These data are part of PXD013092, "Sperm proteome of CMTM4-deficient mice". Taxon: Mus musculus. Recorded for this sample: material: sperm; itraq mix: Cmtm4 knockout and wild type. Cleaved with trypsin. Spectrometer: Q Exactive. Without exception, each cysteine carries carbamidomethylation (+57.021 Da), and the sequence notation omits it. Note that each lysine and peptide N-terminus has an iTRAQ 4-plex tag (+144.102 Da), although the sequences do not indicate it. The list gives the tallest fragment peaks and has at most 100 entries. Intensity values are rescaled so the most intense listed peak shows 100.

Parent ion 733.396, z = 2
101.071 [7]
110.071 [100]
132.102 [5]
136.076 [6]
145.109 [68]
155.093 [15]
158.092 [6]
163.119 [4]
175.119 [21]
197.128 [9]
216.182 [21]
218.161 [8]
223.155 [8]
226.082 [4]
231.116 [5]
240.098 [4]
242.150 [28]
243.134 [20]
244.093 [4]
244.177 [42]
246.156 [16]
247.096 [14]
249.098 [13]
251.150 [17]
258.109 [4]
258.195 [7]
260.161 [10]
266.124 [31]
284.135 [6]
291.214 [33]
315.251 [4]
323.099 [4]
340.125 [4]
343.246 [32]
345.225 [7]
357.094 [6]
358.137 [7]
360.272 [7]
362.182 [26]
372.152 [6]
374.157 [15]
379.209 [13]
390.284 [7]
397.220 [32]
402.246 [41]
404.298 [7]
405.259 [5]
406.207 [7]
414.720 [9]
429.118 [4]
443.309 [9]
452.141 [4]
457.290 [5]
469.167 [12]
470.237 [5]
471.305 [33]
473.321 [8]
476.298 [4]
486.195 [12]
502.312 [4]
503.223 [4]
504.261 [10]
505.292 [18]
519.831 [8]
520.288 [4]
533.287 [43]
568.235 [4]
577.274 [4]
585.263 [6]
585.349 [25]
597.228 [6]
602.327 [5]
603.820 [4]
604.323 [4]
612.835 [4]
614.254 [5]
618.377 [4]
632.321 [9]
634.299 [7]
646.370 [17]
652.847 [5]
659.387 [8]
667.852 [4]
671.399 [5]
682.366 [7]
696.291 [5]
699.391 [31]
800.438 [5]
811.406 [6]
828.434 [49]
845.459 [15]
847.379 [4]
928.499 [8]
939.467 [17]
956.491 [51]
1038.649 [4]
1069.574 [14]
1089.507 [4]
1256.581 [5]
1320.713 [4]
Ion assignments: 132.102 (y1) | 260.161 (y2) | 397.220 (y3) | 244.177 (b1) | 343.246 (b2) | 471.305 (b3) | 585.349 (b4) | 699.391 (b5) | 828.434 (b6) | 956.491 (b7) | 1069.574 (b8) | 603.820 (b9(2+)) | 667.852 (b10(2+)) | 242.150 (y2-H2O) | 243.134 (y2-NH3) | 379.209 (y3-H2O) | 682.366 (b5-NH3) | 811.406 (b6-NH3) | 939.467 (b7-NH3) | 216.182 (a1) | 315.251 (a2) | 443.309 (a3) | 671.399 (a5) | 800.438 (a6) | 928.499 (a7) | 340.125 (internal NNE-H2O) | 358.137 (internal NNE) | 372.152 (internal NEQ) | 486.195 (internal QNNE) | 101.071 (imm(Q)) | 110.071 (imm(H)) | 145.109 (whole tag) | 604.323 (b9(2+) iso1)
Proposed peptide: VVQNNEQLHQL
Chance of being right: 99%
Formula: C60[13C]3H104N19[15N]O20
Share of listed intensity explained: 52%
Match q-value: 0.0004
Neutral mass: 1464.777 Da
Peptide ends: one end was not made by the enzyme
Stretches of unproven order: none